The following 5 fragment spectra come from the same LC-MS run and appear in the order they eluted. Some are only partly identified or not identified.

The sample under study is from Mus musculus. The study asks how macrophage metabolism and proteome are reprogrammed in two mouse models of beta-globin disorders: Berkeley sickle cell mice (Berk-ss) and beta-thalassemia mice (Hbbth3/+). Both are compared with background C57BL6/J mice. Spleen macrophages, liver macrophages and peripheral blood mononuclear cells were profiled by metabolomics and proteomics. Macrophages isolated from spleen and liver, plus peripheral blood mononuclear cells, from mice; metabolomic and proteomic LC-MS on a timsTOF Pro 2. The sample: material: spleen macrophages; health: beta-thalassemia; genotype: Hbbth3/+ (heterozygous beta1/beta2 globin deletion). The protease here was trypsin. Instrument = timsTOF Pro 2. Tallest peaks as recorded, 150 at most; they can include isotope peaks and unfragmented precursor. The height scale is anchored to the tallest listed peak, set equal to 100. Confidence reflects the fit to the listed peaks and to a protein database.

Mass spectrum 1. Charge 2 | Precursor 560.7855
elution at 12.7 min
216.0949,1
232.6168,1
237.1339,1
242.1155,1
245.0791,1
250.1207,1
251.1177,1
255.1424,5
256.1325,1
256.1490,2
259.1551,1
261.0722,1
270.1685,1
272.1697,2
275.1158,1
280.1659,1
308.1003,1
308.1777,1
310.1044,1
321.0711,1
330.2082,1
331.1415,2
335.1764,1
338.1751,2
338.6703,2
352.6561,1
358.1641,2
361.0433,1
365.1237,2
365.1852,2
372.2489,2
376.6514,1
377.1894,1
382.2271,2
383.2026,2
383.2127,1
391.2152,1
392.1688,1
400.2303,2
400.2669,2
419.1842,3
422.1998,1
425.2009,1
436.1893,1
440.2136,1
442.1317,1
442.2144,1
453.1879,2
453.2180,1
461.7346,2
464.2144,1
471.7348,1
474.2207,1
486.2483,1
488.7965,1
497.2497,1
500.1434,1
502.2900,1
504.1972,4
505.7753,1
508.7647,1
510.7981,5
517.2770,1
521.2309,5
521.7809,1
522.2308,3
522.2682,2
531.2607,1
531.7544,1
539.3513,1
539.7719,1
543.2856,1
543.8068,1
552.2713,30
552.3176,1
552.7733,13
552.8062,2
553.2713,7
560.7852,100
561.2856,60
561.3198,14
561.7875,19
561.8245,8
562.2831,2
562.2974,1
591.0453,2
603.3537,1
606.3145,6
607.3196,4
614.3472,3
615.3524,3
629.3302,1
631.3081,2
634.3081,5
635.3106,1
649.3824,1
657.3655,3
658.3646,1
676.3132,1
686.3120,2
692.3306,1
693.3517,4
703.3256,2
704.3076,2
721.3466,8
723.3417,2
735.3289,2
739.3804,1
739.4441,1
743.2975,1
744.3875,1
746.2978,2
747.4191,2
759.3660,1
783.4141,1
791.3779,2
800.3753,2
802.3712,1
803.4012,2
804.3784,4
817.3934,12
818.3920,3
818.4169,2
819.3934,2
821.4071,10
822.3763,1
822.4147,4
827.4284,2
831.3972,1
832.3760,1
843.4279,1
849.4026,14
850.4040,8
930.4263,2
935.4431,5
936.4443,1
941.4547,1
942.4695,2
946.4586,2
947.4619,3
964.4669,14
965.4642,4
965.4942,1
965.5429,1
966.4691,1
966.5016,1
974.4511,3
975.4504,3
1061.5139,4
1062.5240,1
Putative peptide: RFC(cam)GLSQPR [99%]
Annotation: y2 (272.1697), y3 (400.2303), y6 (657.3655), y7 (817.3934), y8 (964.4669), b3 (464.2144), b4 (521.2309), b5 (634.3081), b6 (721.3466), b7 (849.4026), b7++ (425.2009), b8 (946.4586), y2-NH3 (255.1424), y3-NH3 (383.2026), y7-NH3 (800.3753), y8-NH3++ (474.2207), b4-NH3 (504.1972), b6-H2O (703.3256), b6-NH3 (704.3076), b6-NH3++ (352.6561), b7-H2O (831.3972), b7-NH3 (832.3760), a5 (606.3145), a6 (693.3517), a7 (821.4071), p-NH3++ (552.2713), p++ (560.7852), internal C(cam)GL (331.1415), b4 M+1 (522.2308), p-NH3++ M+1 (552.7733), p-NH3++ M+2 (553.2713), p++ M+1 (561.2856), p++ M+2 (561.7875), a5 M+1 (607.3196), b5 M+1 (635.3106), y6 M+1 (658.3646), y7 M+1 (818.3920), y7 M+2 (819.3934), a7 M+1 (822.4147), b7 M+1 (850.4040), y8 M+1 (965.4642), y8 M+2 (966.4691)

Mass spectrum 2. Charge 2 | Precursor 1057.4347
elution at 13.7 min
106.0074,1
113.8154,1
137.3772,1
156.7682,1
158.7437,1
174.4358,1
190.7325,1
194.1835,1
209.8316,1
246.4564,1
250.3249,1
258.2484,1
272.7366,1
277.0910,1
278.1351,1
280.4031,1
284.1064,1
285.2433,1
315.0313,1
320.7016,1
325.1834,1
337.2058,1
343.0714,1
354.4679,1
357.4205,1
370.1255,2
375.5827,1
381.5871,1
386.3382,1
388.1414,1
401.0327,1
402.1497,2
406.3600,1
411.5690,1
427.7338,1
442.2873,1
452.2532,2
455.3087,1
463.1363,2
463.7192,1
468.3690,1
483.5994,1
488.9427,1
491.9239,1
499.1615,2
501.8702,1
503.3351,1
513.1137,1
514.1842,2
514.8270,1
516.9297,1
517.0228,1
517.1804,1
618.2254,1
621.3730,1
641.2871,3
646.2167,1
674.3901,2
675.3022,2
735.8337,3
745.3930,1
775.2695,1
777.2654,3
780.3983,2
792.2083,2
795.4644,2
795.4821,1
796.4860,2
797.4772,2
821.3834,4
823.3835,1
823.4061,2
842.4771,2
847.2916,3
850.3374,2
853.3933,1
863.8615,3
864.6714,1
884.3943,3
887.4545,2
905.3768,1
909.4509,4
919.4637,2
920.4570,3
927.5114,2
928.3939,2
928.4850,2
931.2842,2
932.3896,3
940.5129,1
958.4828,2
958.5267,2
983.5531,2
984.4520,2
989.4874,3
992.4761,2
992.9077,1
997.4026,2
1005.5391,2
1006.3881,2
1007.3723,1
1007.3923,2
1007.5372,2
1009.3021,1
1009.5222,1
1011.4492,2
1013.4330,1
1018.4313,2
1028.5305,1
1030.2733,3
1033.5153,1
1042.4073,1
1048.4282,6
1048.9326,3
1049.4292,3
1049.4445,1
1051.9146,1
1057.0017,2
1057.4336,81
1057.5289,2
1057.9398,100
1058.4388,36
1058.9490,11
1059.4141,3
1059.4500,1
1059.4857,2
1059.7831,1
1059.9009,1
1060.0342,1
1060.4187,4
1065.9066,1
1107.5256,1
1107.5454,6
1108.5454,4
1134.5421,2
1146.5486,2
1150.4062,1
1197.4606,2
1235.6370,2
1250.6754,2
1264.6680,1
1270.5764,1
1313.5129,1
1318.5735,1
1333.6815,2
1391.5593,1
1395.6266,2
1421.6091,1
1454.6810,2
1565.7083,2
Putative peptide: EEEEEEEEYDEGSNLKR [90%]
Annotation: y6 (674.3901), y14++ (863.8615), y15++ (928.3939), y16++ (992.9077), b3 (388.1414), b4 (517.1804), b5 (646.2167), b6 (775.2695), b3-H2O (370.1255), b4-H2O (499.1615), a5 (618.2254), p-H2O++ (1048.4282), p++ (1057.4336), p-H2O++ M+1 (1048.9326), p-H2O++ M+2 (1049.4292), p++ M+1 (1057.9398), p++ M+2 (1058.4388), p++ M+3 (1058.9490)

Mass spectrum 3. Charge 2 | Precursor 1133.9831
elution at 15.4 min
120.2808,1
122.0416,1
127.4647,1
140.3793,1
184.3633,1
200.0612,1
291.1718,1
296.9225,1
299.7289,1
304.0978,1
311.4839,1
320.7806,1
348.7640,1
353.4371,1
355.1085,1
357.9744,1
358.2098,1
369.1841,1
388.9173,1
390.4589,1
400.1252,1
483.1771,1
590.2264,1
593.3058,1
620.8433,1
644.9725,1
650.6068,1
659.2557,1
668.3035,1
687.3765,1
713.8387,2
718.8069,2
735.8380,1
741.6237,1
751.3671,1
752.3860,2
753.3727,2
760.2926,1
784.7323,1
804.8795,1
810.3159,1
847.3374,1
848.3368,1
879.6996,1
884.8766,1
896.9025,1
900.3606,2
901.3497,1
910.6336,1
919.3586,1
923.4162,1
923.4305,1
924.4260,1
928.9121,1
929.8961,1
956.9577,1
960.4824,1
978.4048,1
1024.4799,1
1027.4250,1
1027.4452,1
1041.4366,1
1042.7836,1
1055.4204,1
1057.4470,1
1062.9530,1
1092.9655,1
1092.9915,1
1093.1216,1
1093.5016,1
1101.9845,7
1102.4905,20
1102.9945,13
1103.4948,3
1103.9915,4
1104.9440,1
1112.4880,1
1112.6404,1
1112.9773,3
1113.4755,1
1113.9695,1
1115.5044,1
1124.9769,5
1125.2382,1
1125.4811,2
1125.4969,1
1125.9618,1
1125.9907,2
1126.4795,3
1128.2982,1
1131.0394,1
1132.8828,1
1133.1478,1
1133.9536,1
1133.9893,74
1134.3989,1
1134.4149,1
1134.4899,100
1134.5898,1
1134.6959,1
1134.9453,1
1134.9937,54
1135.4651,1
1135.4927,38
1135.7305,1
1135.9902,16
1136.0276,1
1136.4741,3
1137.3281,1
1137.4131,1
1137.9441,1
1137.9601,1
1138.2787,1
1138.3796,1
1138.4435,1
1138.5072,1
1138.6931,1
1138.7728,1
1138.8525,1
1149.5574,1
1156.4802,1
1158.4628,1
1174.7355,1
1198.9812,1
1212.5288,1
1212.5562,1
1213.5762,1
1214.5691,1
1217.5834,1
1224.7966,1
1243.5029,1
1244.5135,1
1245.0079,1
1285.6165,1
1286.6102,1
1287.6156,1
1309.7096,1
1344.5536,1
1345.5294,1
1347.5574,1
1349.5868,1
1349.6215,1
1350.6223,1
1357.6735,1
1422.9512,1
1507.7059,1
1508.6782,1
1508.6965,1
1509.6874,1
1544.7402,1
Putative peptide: TYFSC(cam)TSAHTSTGDGTAM(ox)VTR [99%]
Annotation: y5 (593.3058), y7 (751.3671), y9 (923.4305), y10 (1024.4799), y12 (1212.5562), y13 (1349.6215), y15 (1507.7059), y16++ (804.8795), y17++ (884.8766), b5 (659.2557), b6 (760.2926), b7 (847.3374), b9 (1055.4204), b10 (1156.4802), b11 (1243.5029), b12 (1344.5536), y3-NH3 (358.2098), y7-CH4SO (687.3765), y10-CH4SO (960.4824), y13-CH4SO (1285.6165), y16-CH4SO (1544.7402), b8-H2O (900.3606), p-H2O++ (1124.9769), p-NH3++ (1125.4969), p++ (1133.9893), y9 M+1 (924.4260), p-H2O++ M+1 (1125.4811), p-H2O++ M+2 (1125.9907), p++ M+1 (1134.4899), y13-CH4SO M+1 (1286.6102), y13-CH4SO M+2 (1287.6156), y13 M+1 (1350.6223), y15 M+1 (1508.6965), y15 M+2 (1509.6874)

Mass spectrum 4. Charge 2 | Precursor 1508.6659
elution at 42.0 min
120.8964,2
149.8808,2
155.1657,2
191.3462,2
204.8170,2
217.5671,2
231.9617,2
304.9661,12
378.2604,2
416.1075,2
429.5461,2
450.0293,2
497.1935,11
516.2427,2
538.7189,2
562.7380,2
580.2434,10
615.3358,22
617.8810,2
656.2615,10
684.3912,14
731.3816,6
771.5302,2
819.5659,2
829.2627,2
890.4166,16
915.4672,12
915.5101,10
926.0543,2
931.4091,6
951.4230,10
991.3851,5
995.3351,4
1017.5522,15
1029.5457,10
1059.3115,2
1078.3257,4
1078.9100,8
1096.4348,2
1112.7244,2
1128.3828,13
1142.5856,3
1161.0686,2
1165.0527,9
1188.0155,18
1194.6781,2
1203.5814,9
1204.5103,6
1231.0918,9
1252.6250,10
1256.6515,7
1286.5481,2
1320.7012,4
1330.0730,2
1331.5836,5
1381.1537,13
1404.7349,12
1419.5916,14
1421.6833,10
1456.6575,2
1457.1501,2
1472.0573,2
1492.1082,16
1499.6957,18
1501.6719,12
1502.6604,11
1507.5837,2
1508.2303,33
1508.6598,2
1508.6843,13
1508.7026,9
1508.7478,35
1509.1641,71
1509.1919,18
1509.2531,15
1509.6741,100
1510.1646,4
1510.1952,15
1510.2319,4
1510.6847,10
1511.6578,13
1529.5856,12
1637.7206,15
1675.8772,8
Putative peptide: SDFEENGSM(ox)DNVC(cam)LFLNLANDPTIER [60%]
Annotation: y5 (615.3358), y8 (915.4672), y10 (1142.5856), y14 (1675.8772), b10 (1128.3828), y25-NH3++ (1456.6575), b9-H2O (995.3351), p-H2O++ (1499.6957), p++ (1508.6843), y25-NH3++ M+1 (1457.1501)

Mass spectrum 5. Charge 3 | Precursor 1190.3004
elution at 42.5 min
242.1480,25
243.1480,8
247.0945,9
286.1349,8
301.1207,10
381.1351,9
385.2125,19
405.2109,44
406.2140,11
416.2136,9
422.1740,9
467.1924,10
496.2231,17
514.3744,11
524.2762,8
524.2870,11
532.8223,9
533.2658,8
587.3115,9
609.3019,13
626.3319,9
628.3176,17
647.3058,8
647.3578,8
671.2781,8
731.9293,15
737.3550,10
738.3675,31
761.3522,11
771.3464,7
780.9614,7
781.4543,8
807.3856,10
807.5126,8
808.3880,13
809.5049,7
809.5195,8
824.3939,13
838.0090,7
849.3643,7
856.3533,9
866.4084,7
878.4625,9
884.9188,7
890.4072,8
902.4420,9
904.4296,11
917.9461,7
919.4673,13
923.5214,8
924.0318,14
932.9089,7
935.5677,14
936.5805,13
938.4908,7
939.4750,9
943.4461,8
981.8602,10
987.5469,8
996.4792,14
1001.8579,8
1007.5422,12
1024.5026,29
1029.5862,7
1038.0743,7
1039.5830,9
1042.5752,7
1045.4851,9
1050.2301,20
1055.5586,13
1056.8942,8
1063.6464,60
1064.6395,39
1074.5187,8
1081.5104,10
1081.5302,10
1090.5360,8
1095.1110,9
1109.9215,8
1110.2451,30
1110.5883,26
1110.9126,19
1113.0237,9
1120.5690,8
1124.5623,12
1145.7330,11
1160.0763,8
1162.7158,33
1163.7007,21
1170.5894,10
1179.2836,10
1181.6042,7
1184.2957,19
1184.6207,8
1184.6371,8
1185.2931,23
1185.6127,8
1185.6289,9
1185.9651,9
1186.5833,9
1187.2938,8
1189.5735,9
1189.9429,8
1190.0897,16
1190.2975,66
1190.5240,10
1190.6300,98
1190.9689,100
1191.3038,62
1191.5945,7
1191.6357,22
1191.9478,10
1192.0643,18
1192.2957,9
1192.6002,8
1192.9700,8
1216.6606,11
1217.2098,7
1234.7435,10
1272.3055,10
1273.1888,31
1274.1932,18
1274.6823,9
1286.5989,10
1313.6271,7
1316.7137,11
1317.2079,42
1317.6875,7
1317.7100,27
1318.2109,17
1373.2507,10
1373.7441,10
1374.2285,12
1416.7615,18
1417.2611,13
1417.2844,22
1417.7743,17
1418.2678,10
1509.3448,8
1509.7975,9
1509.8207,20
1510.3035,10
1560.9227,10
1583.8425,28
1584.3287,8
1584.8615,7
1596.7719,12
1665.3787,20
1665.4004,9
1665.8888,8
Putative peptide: LQYFGQSLSGGQDLTQDGLVDLAVGAQGHVLLLR [90%]
Annotation: y4 (514.3744), y7 (807.5126), y8 (935.5677), y10 (1063.6464), y11 (1162.7158), y15 (1560.9227), y15++ (780.9614), y18++ (923.5214), y19++ (987.5469), y20++ (1038.0743), y25++ (1273.1888), y26++ (1316.7137), y27++ (1373.2507), y28++ (1416.7615), y31+++ (1055.5586), b2 (242.1480), b3 (405.2109), b5 (609.3019), b6 (737.3550), b7 (824.3939), b9 (1024.5026), b10 (1081.5302), y20-NH3++ (1029.5862), b8-H2O (919.4673), p-H2O+++ (1184.2957), p+++ (1190.2975), internal QSLS (416.2136), b3 M+1 (406.2140), p-H2O+++ M+1 (1184.6207), p-H2O+++ M+1 (1184.6371), p+++ M+1 (1190.6300), p+++ M+2 (1190.9689), p+++ M+3 (1191.3038), y27++ M+1 (1373.7441), y28++ M+1 (1417.2611), y28++ M+2 (1417.7743), y28++ M+3 (1418.2678)